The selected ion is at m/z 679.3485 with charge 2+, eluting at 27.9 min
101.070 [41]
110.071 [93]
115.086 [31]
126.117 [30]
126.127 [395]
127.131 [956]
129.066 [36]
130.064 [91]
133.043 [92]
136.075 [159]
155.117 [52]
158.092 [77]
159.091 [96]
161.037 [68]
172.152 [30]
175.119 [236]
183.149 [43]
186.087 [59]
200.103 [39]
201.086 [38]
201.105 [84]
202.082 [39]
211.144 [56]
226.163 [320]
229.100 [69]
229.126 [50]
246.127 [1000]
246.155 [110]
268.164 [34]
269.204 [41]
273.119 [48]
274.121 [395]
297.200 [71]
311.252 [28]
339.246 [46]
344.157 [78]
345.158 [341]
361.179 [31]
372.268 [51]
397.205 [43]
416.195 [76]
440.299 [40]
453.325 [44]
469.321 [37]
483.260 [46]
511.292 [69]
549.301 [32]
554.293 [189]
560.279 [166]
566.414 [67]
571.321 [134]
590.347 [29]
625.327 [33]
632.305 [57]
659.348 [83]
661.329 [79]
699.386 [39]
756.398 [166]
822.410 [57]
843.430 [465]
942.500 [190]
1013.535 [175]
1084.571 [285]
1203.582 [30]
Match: C[Carbamidomethyl]IAAVSGGAPLGER 0.99
Mass error: +0.3 ppm
Backbone bonds with an ion: 8 of 13
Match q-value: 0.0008
Residues whose order the peaks leave open: C1-I2, G7-A9, P10-L11, G12-E13
Peak annotations: 101.07 is GA-CO internal | 129.07 is GA internal | 133.04 is a1 | 158.09 is y1-NH3 | 175.12 is y1 | 183.15 is PL-CO internal | 186.09 is GGA internal | 202.08 is SGG internal | 211.14 is PL internal | 246.13 is a2 | 268.16 is PLG internal | 273.12 is SGGA internal | 274.12 is b2 | 344.16 is y3-NH3 | 345.16 is b3 | 361.18 is y3 | 397.21 is PLGE internal | 416.20 is b4 | 554.29 is y5-NH3 | 571.32 is y5 | 625.33 is y6-NH3 | 756.40 is y8 | 843.43 is y9 | 942.50 is y10 | 1013.54 is y11 | 1084.57 is y12

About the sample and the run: Organism(s): Actinosynnema pretiosum. Sample details: strain: ATCC 31280; material: mycelium cell lysate; genotype: wild type; extract: photoaffinity probe pull-down, streptavidin enrichment; tmt mix: dead-YNE control probe (126) and QG-YNE AP-3 probe (127). Proteins were proteolysed with trypsin. MS instrument: Orbitrap Fusion Lumos | fragmentation: HCD.